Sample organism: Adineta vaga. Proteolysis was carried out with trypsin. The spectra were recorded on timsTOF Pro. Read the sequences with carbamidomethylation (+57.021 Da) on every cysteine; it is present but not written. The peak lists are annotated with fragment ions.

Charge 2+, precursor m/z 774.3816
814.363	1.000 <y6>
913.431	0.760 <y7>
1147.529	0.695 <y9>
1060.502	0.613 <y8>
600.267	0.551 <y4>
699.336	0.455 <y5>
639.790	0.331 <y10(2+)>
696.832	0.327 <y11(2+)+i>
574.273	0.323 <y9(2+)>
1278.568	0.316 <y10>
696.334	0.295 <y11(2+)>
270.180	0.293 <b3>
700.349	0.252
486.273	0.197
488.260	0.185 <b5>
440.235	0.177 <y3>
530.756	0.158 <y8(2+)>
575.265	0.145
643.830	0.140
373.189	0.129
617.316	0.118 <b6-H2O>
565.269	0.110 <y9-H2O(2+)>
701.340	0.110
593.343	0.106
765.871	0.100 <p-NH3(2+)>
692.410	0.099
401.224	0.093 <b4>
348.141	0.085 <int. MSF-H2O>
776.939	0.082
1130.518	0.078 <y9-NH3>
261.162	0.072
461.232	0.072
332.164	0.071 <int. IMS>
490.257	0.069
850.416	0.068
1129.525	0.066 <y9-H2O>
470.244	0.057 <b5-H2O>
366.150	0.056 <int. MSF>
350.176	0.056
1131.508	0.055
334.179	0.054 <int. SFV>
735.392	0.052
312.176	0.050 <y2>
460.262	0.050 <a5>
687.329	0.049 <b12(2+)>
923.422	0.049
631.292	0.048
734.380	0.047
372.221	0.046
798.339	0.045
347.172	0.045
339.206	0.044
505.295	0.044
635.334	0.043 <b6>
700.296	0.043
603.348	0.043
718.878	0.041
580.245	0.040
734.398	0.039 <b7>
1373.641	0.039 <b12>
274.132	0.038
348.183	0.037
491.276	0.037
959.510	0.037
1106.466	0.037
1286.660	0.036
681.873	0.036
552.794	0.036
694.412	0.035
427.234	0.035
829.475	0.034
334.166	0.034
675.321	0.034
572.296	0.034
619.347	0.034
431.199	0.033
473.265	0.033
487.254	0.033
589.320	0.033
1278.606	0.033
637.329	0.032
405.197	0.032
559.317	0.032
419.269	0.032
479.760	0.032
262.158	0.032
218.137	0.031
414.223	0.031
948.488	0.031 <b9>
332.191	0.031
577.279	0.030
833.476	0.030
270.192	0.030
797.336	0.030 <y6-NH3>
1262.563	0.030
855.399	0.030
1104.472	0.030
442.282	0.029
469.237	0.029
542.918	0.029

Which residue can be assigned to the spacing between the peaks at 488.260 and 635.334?
A residue mass of 147.068, that of phenylalanine (F), matches the observed gap of 147.074.

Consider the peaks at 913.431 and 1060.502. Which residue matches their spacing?
Delta = 147.071; match: phenylalanine (F) (residue mass 147.068).

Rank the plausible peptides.
GVIMSFVDVCQHR (99%)
Probably co-isolated: FLAEGAEHVFITGR, charge 2, m/z 773.91; its peaks: b2 261.162, y5 593.343, y6 692.410, y7 829.475, b8 855.399